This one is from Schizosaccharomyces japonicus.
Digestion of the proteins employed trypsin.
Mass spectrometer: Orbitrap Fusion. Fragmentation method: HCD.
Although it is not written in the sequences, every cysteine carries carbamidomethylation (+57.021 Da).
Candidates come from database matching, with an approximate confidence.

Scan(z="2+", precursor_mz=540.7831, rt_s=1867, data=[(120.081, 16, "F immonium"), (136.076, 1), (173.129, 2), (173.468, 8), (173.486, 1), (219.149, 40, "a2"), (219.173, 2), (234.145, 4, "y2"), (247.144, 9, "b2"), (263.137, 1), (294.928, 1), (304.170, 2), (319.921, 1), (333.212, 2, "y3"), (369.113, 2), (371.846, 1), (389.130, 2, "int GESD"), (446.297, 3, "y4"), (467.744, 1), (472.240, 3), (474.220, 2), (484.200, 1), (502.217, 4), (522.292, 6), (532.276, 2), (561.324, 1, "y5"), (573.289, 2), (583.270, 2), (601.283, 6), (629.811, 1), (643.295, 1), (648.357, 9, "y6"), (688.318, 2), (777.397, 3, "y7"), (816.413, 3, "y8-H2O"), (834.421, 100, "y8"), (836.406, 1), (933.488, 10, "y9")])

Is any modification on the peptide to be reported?
No, nothing to report.

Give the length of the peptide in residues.
Peptide length = 10 residues.

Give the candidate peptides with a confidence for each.
FVGESDLVSK
Assignment confidence: confident
Next best: n/a

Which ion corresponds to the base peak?
mz=834.421; ion=y8; description=the last 8 residues (GESDLVSK), charge 1+

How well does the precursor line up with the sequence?
Referenced to the computed m/z of 540.7822, the error is +1.6 ppm.